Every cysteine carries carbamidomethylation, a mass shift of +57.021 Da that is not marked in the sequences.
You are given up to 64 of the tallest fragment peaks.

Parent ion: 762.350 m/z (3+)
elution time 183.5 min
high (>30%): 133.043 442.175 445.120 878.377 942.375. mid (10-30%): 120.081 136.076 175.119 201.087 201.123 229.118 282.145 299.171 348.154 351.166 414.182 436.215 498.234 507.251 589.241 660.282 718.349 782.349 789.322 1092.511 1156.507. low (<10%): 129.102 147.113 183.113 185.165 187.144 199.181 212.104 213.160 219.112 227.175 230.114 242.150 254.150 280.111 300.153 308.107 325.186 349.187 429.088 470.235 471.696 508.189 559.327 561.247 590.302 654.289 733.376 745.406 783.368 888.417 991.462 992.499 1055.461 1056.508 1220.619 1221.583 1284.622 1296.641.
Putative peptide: (-17.03)-QGLCFAEVLQTICQM(+15.99)ASSSR
Conf.: 99%
Other candidates: none
Molecular formula: C94H153N27O33S3
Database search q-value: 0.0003
Species: Homo sapiens
Neutral mass: 2284.028 Da
Peak assignments: 175.12 y1, 349.19 y3, 436.22 y4, 507.25 y5, 654.29 y6, 782.35 y7, 942.38 y8, 471.70 y8++, 1055.46 y9, 1156.51 y10, 282.15 b3, 442.18 b4, 589.24 b5, 660.28 b6, 789.32 b7, 718.35 y7-CH4SO, 878.38 y8-CH4SO, 991.46 y9-CH4SO, 1092.51 y10-CH4SO, 254.15 a3, 414.18 a4, 561.25 a5, 300.15 internal-AEV, 348.15 internal-FAE, 508.19 internal-CFAE, 120.08 imm(F), 133.04 imm(C(cam))

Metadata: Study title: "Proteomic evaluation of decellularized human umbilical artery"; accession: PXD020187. Derived from Homo sapiens. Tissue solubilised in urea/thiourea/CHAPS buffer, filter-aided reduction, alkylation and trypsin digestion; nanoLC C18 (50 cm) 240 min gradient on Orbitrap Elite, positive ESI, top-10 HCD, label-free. Experimental condition: material: umbilical artery; treatment: decellularized (CHAPS then SDS detergent). Enzymatic digestion was performed using trypsin. Fragmentation was done with HCD.